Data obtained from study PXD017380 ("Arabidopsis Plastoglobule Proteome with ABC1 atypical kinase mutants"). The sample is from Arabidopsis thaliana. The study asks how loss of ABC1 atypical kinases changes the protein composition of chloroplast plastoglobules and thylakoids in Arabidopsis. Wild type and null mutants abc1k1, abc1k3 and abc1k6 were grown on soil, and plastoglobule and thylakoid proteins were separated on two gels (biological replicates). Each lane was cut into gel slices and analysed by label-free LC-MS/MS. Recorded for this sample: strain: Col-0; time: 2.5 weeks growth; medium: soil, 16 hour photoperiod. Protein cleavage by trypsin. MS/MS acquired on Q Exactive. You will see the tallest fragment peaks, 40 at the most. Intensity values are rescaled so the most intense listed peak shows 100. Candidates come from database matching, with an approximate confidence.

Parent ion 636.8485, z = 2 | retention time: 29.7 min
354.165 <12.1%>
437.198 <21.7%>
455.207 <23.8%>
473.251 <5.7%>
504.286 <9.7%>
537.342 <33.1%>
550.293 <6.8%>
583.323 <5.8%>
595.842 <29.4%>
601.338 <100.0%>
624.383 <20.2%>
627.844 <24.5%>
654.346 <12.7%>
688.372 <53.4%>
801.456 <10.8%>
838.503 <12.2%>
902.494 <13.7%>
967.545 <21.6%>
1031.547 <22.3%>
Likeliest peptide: QLETLSPPIM(ox)K
Estimated confidence: very high, 99%
Formula: C56H97N13O18S | Calculated mass: 1271.6795 Da | Precursor error: +2.3 ppm | Intensity explained: 71% | Bonds covered: 5 of 10 | Residues whose order the peaks leave open: Q1-L2, E3-T4, P8-K11
Matched peaks:
- b3-17, 354.165
- y4, 504.286
- y5-64, 537.342
- y5, 601.338
- precursor-18^2+, 627.844
- b6-18, 654.346
- y6, 688.372
- y7, 801.456
- y8-64, 838.503
- y9-64, 967.545
- y9, 1031.547